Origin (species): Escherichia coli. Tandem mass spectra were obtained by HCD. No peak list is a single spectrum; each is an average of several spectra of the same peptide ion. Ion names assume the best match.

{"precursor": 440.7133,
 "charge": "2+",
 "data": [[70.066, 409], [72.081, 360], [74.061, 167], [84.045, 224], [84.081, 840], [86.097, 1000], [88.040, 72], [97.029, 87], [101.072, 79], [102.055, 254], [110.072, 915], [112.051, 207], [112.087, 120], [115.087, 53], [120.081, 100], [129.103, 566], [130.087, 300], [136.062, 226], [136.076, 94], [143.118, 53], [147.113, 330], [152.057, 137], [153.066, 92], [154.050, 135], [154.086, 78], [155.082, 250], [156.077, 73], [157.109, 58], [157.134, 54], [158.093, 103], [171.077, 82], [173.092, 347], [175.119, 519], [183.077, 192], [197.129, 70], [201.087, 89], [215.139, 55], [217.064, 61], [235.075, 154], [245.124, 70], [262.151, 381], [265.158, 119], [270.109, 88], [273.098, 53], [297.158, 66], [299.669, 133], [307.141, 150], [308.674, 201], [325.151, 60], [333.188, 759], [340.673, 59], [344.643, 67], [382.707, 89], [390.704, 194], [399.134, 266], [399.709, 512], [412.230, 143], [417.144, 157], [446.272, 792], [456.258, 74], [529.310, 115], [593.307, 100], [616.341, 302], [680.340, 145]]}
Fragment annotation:
- 175.12: y1 +R
- 262.15: y2 +S
- 333.19: y3 +A
- 446.27: y4 +L
- 593.31: y5 +M[Oxidation]
- 297.16: y5(2+)
- 680.34: y6 +S
- 340.67: y6(2+)
- 201.09: b2 +EA
- 157.11: y1-18
- 158.09: y1-17
- 245.12: y2-17
- 529.31: y5-64
- 265.16: y5-64(2+)
- 616.34: y6-64
- 308.67: y6-64(2+)
- 183.08: b2-18
- 270.11: b3-18
- 417.14: b4-18
- 102.06: a1
- 173.09: a2
- 84.05: immonium E-18
- 86.10: immonium L/I
- 112.09: immonium R-17
Best hit: EASM[Oxidation]LASR
Probability: 0.99
PTMs: oxidation on M4
Chemical formula: C34H61N11O14S
Monoisotopic mass: 879.4120 Da
Intensity explained: 44%
Bonds covered: 6 of 7
From protein: T-protein (tyrA, P07023)
Position in protein: 50-57
Residues the ladder does not order: E1-A2